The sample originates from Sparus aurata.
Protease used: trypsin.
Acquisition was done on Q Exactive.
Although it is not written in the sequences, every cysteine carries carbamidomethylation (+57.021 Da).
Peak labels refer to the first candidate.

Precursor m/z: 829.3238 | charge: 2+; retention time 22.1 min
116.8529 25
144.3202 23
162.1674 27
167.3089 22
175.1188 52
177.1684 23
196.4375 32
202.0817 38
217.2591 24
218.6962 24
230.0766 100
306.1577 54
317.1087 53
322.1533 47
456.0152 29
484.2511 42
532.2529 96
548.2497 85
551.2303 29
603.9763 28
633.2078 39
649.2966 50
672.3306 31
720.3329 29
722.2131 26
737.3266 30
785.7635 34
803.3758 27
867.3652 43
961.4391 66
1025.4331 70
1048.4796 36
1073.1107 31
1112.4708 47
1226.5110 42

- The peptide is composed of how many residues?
  Length: 15 residues.

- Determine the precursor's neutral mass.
  It comes to 1656.633 Da, via (m/z − 1.00728) × 2.

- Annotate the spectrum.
  y1 +R = 175.12; y2 +M = 306.16; y4 +PE = 532.25; y6 +ST = 720.33; y7 +M(+15.99) = 867.37; y9 +GT = 1025.43; y10 +S = 1112.47; y11 +N = 1226.51; b2 +ND = 230.08; b3 +S = 317.11; b6 +DNS = 633.21; y9-CH4SO = 961.44; a2 = 202.08

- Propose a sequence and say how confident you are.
  1. NDSDNSGTM(+15.99)STPEMR (85%)
2. NDSDNSGTMSTPEM(+15.99)R (15%)

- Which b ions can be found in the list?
  b2, b3 and b6.